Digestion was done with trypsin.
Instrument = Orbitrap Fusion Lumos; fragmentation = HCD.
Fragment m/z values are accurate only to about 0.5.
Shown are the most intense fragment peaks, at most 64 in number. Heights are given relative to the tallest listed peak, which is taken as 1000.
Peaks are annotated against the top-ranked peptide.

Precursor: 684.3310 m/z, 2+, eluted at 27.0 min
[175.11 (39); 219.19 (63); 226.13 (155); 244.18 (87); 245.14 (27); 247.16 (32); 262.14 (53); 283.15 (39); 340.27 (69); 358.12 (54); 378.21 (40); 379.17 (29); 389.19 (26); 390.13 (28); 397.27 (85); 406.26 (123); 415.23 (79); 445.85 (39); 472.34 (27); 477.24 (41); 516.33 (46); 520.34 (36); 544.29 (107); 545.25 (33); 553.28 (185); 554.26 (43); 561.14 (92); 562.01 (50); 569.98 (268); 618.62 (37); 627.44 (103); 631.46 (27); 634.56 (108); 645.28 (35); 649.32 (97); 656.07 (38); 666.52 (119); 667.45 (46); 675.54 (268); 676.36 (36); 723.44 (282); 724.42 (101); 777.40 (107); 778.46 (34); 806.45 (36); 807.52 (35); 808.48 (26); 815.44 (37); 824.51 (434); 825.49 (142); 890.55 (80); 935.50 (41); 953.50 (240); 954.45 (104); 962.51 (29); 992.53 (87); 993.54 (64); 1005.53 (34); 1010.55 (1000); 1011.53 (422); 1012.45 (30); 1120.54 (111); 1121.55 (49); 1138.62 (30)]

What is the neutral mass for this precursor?
In daltons, 1366.647, from (m/z − 1.00728) × 2.

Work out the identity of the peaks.
y1 at 175.11 | y2 at 262.14 | y4 at 406.26 | y5 at 553.28 | y6 at 666.52 | y7 at 723.44 | y8 at 824.51 | y9 at 953.50 | y10 at 1010.55 | y11 at 1138.62 | y11 2+ at 569.98 | y13 2+ at 656.07 | b4 at 358.12 | b5 at 415.23 | b6 at 544.29 | b7 at 645.28 | b9 at 815.44 | b10 at 962.51 | y2-H2O at 244.18 | y4-NH3 at 389.19 | y6-NH3 at 649.32 | y8-H2O at 806.45 | y9-H2O at 935.50 | y10-H2O at 992.53 | y11-H2O at 1120.54 | b4-H2O at 340.27 | b5-H2O at 397.27 | a6 at 516.33 | y12 2+ or b7-H2O at 627.44 | precursor-H2O 2+ at 675.54 | b6 13C at 545.25 | y5 13C at 554.26 | y6 13C at 667.45 | y7 13C at 724.42 | y8 13C at 825.49 | y9 13C at 954.45 | y10 13C at 1011.53

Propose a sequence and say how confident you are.
GGDKGETGLFGSSR
Probability: 99%
Competing matches: -

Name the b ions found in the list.
b4, b5, b6, b7, b9 and b10.

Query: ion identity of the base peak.
The ion y10 accounts for m/z 1010.55: the last 10 residues (GETGLFGSSR), charge 1+.